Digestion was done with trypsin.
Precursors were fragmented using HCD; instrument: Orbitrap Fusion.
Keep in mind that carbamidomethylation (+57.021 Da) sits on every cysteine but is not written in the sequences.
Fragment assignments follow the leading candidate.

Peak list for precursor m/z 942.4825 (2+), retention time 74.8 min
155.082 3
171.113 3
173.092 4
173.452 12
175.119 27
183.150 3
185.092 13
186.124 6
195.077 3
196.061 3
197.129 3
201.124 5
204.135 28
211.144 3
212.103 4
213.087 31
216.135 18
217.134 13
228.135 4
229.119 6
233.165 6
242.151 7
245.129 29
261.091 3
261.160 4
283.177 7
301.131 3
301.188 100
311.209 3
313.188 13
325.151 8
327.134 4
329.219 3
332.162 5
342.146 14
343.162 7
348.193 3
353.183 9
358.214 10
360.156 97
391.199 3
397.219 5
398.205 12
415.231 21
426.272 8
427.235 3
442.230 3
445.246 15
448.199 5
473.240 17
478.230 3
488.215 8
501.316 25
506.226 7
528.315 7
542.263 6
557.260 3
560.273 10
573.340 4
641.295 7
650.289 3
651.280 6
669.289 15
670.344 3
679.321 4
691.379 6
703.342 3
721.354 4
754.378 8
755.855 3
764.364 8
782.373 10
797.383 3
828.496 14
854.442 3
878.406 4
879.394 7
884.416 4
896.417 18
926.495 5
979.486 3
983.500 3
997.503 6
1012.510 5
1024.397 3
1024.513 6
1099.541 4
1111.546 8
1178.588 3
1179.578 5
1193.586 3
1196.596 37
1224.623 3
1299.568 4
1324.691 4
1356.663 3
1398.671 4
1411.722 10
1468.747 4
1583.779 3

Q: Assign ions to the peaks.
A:
204.14: y2 +GK
301.19: y3 +P
415.23: y4 +N
528.32: y5 +L
691.38: y6 +Y
854.44: y7 +Y
1012.51: y9 +GT
1099.54: y10 +S
1196.60: y11 +P
1324.69: y12 +K
1411.72: y13 +S
213.09: b2 +DP
360.16: b3 +F
473.24: b4 +I
560.27: b5 +S
1193.59: b11
1583.78: b14 +YLN
186.12: y2-H2O
283.18: y3-H2O
397.22: y4-H2O
398.21: y4-NH3
1178.59: y11-H2O
1179.58: y11-NH3
195.08: b2-H2O
342.15: b3-H2O
542.26: b5-H2O
185.09: a2
332.16: a3
445.25: a4
155.08: internal PG
201.12: internal IS
212.10: internal NP
216.14: internal SK
217.13: internal PF-CO
228.14: internal LN
233.17: internal FI-CO
245.13: internal PF
261.16: internal FI
311.21: internal ISK-H2O
313.19: internal SKP
327.13: internal YY
329.22: internal ISK
343.16: internal PSGT
348.19: internal FIS
358.21: internal PFI
391.20: internal YLN
426.27: internal ISKP
506.23: internal PSGTY
573.34: internal PFISK
669.29: internal PSGTYY

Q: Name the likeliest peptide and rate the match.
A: DPFISKPSGTYYLNPGK [high]